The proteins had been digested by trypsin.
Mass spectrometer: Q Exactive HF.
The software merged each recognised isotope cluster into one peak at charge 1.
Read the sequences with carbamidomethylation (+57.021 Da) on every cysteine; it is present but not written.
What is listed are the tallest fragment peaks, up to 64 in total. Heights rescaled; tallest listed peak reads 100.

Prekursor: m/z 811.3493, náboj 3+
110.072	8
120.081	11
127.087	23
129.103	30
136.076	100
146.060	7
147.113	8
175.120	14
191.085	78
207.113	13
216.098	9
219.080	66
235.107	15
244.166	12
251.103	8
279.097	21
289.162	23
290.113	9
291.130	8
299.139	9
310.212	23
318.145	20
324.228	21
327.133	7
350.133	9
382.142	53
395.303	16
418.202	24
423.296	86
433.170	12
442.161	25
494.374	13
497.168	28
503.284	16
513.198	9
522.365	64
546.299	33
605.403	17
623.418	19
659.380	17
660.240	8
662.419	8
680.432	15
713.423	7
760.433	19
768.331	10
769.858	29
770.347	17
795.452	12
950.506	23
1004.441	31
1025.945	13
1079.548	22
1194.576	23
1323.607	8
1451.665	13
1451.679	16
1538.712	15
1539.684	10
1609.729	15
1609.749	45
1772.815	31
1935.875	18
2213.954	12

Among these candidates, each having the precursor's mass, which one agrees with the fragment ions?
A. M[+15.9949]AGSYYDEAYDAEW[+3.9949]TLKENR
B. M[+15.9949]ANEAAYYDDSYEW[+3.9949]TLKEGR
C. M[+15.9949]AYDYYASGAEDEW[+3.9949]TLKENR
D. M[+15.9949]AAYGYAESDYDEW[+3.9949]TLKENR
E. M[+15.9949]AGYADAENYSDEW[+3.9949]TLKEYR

Option C: M[+15.9949]AYDYYASGAEDEW[+3.9949]TLKENR. Totals of matched b and y ions: 10 for A, 3 for B, 22 for C, 12 for D and 3 for E.

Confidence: 0.90
Peak assignments: Y immonium at 136.076; y1 at 175.120; a2 at 191.085; int. AY-CO at 207.113; int. ASG at 216.098; b2 at 219.080; int. AY at 235.107; int. YD-CO at 251.103; int. YD at 279.097; y2 at 289.162; int. YY-CO at 299.139; b3-CH4SO at 318.145; int. YY at 327.133; int. AYD at 350.133; b3 at 382.142; y3 at 418.202; b4-CH4SO at 433.170; int. YDY at 442.161; b4 at 497.168; int. AYDY at 513.198; y4 at 546.299; y5 at 659.380; b5 at 660.240; y6 at 760.433; y13^2 at 769.858; y7 at 950.506; y17^2 at 1025.945; y8 at 1079.548; y9 at 1194.576; y10 at 1323.607; y12 at 1451.679; y13 at 1538.712; y14 at 1609.749; y15 at 1772.815; y16 at 1935.875; y18 at 2213.954